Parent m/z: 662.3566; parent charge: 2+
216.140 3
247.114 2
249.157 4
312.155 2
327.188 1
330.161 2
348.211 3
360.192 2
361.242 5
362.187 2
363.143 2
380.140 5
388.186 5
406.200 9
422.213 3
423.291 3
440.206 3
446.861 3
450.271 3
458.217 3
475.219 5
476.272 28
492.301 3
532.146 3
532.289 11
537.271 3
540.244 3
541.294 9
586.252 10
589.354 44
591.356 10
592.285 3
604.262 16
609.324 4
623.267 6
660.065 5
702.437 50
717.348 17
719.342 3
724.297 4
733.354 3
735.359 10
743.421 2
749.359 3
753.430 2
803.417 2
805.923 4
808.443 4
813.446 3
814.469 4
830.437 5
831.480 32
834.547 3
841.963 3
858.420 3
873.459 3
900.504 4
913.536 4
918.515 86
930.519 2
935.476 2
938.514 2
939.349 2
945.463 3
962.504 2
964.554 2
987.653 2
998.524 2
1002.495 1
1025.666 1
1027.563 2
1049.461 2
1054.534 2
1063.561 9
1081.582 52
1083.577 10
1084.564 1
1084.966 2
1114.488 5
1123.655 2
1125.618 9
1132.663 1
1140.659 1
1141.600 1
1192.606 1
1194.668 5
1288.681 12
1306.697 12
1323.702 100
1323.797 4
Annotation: y2 361.24, y3 476.27, y4 589.35, y5 702.44, y6 831.48, y7 918.52, y8 1081.58, y8++ 541.29, y9 1194.67, b3 406.20, b6 735.36, y6-NH3 814.47, y7-H2O 900.50, y8-H2O 1063.56, y8-H2O++ 532.29, b3-H2O 388.19, b4-H2O 475.22, b5-H2O 604.26, b6-H2O 717.35, b7-H2O 830.44, b8-H2O 945.46, precursor 1323.70
Candidate: ELYSEILDK(hib)K, leaning, 80%; ELYSEILDKK(hib), doubtful, 10%
Protein: Large ribosomal subunit protein bL28m (Mrpl28, Q9D1B9) | Measured neutral mass: 1322.699 Da

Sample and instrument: Species: Mus musculus. Conditions of this sample: material: kidney. The proteins had been digested by trypsin. Instrument | timsTOF Pro. Fragments with a clear isotope pattern were recalculated as singly charged ions.